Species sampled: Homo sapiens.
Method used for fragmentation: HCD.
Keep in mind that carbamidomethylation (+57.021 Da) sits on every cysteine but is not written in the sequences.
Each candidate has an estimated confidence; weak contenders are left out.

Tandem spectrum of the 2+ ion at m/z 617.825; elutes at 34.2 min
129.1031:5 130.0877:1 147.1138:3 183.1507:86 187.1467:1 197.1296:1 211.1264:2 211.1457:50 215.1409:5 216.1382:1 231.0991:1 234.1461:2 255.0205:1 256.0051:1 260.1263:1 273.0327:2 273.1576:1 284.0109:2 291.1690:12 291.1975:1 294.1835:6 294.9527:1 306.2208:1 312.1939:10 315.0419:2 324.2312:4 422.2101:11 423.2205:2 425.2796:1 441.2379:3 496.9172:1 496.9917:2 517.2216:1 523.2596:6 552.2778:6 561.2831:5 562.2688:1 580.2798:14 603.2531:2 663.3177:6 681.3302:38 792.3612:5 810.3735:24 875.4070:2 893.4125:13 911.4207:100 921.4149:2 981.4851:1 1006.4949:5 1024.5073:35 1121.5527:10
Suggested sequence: IPITETGTMGSK [high]
PTMs: none
Theoretical neutral mass: 1233.6275 Da
Intensity explained: 94%
Bonds covered: 11 of 11
Protein's organism: Homo sapiens
Neutral mass: 1233.635 Da
Stretches of unproven order: none
Peak identities: 147.1138 is y1, 234.1461 is y2, 291.1690 is y3, 422.2101 is y4, 523.2596 is y5, 580.2798 is y6, 681.3302 is y7, 810.3735 is y8, 911.4207 is y9, 1024.5073 is y10, 1121.5527 is y11, 561.2831 is y11²⁺, 211.1457 is b2, 324.2312 is b3, 425.2796 is b4, 129.1031 is y1-H2O, 130.0877 is y1-NH3, 216.1382 is y2-H2O, 273.1576 is y3-H2O, 562.2688 is y6-H2O, 663.3177 is y7-H2O, 792.3612 is y8-H2O, 893.4125 is y9-H2O, 1006.4949 is y10-H2O, 552.2778 is y11-H2O²⁺, 306.2208 is b3-H2O, 183.1507 is a2, 187.1467 is int(IT-CO), 197.1296 is int(IT-H2O), 215.1409 is int(IT), 231.0991 is int(TE), 260.1263 is int(TGT), 294.1835 is int(PIT-H2O), 312.1939 is int(PIT), 441.2379 is int(PITE)